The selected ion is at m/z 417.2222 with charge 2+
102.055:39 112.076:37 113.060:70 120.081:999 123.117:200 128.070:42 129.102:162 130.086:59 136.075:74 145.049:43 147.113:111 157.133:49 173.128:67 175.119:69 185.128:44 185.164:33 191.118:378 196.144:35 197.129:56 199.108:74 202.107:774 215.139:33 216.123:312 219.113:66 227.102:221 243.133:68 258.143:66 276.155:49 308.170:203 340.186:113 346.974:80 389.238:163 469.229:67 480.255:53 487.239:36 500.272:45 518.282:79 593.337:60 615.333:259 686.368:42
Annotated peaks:
147.11	y1 +K
276.16	y2 +E
389.24	y3 +L
518.28	y4 +E
615.33	y5 +P
308.17	y5++
686.37	y6 +A
219.11	b2 +FA
129.10	y1-H2O
130.09	y1-NH3
258.14	y2-H2O
500.27	y4-H2O
191.12	a2
199.11	internal-PE-CO
215.14	internal-EL-CO
227.10	internal-PE
243.13	internal-EL
340.19	internal-PEL
469.23	internal-PELE
102.06	imm E
120.08	imm F
Putative IDs:
- FAPELEK (99%)
Mods: none
Explained intensity: 61%
Cleavages seen: 6 of 6
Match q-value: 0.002
Neutral mass: 832.430 Da
Termini: one end was not made by the enzyme
Order not shown by the fragments: none

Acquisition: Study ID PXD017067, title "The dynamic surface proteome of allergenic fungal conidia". Proteolysis: trypsin. Spectrometer: Q Exactive.